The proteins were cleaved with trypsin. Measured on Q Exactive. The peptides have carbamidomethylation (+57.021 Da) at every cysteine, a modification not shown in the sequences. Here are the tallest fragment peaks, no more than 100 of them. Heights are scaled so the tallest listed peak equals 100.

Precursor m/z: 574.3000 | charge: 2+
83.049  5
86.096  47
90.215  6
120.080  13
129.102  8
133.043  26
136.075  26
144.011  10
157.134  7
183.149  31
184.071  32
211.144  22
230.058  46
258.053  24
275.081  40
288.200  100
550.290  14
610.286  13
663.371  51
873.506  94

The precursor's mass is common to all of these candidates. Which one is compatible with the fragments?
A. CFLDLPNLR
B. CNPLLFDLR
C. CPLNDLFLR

B - CNPLLFDLR.

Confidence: almost certain, 99%
Explained peaks:
86.096 → L/I immonium
120.080 → F immonium
133.043 → a1
258.053 → b2-NH3
275.081 → b2
288.200 → y2
550.290 → y4
663.371 → y5
873.506 → y7